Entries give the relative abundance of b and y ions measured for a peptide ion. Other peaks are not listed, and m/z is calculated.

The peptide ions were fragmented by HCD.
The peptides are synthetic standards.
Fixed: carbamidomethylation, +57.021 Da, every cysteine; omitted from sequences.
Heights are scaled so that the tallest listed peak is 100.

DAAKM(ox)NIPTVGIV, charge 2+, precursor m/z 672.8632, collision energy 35
118.09  16 y1
187.07  21 b2
231.17  34 y2
258.11  5 b3
288.19  10 y3
324.14  2 b6++
380.69  18 b7++
386.20  8 b4
387.26  8 y4
429.21  8 b8++
479.74  10 b9++
533.24  8 b5
557.78  10 b11++
585.36  46 y6
614.32  3 b12++
647.28  27 b6
760.37  100 b7
958.47  16 b9
1057.53  5 b10
1114.56  31 b11

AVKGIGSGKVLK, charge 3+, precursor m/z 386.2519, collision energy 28
147.11  31 y1
171.11  24 b2
260.20  17 y2
272.69  4 y5++
299.21  8 b3
316.21  7 y6++
344.72  13 y7++
356.23  13 b4
359.27  13 y3
399.75  5 b9++
429.77  24 y9++
469.31  4 b5
493.82  100 y10++
526.33  4 b6
543.36  8 y11++
544.38  15 y5
631.41  12 y6
688.44  51 y7
798.48  4 b9
801.52  5 y8
858.54  27 y9

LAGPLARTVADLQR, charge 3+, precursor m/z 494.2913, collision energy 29
175.12  3 y1
185.13  13 b2
242.15  2 b3
416.26  10 y3
479.78  1 y8++
515.29  8 y9++
531.29  2 y4
571.84  10 y10++
602.33  4 y5
620.36  16 y11++
648.87  100 y12++
684.39  60 y13++

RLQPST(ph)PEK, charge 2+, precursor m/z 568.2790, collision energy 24
147.11  26 y1
270.19  5 b2
276.16  2 y2
373.21  100 y3
398.25  37 b3
495.30  2 b4
582.34  10 b5
738.31  22 y6
763.35  8 b6
989.45  28 b8

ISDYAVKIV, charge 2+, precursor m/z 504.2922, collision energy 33
118.09  17 y1
201.12  62 b2
231.17  25 y2
316.15  34 b3
346.72  3 y6++
359.27  100 y3
458.33  31 y4
479.21  3 b4
529.37  26 y5
550.25  16 b5
649.32  12 b6
692.43  23 y6
777.41  74 b7
807.46  27 y7
890.50  7 b8
894.49  62 y8

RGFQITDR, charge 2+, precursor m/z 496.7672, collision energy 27
175.12  99 y1
352.20  3 b6++
391.19  2 y3
489.26  9 b4
504.28  2 y4
602.34  16 b5
703.39  9 b6
779.40  4 y6
818.42  100 b7
836.43  33 y7

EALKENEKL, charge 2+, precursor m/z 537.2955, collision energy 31
132.10  26 y1
201.09  89 b2
260.20  59 y2
380.71  40 y6++
437.26  36 y7++
471.75  65 b8++
472.77  44 y8++
503.28  23 y4
571.31  15 b5
632.33  49 y5
685.35  27 b6
760.42  100 y6
814.39  35 b7
873.50  61 y7
942.49  25 b8

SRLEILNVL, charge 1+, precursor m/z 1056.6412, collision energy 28
244.14  24 b2
345.21  10 y3
357.22  15 b3
458.30  8 y4
486.27  77 b4
599.35  26 b5
712.44  39 b6
826.48  50 b7
925.55  100 b8

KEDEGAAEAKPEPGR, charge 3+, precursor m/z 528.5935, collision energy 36
175.12  5 y1
258.14  2 b2
278.15  9 y5++
329.19  47 y3
342.20  3 y6++
373.17  2 b3
377.71  1 y7++
458.24  5 y4
477.75  2 y9++
513.27  1 y10++
541.78  4 y11++
555.29  100 y5
559.24  2 b5
606.30  3 y12++
630.27  5 b6
663.82  4 y13++
683.38  6 y6
701.31  6 b7
728.34  3 y14++
754.42  8 y7
830.35  5 b8
883.46  4 y8
901.39  4 b9
954.50  4 y9
1082.56  1 y11

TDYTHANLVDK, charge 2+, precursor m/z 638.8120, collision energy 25
147.11  18 y1
217.08  16 b2
262.14  37 y2
361.21  9 y3
380.15  15 b3
398.72  18 y7++
449.24  17 y8++
458.71  2 b8++
474.29  5 y4
481.19  11 b4
530.77  100 y9++
588.29  19 y10++
588.34  13 y5
618.25  14 b5
659.37  35 y6
689.29  12 b6
796.43  43 y7
803.33  7 b7
897.48  29 y8
916.42  20 b8
1015.48  26 b9
1060.54  14 y9
1130.51  20 b10

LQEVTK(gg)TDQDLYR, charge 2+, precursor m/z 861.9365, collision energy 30
175.12  18 y1
242.15  95 b2
338.18  18 y2
371.19  91 b3
451.27  31 y3
470.26  15 b4
566.29  14 y4
571.31  6 b5
576.79  8 y8++
627.31  20 y9++
676.84  7 y10++
694.35  38 y5
741.37  7 y11++
809.38  37 y6
813.45  6 b6
910.43  99 y7
914.49  2 b7
1152.56  46 y8
1253.61  100 y9
1352.68  36 y10
1481.72  41 y11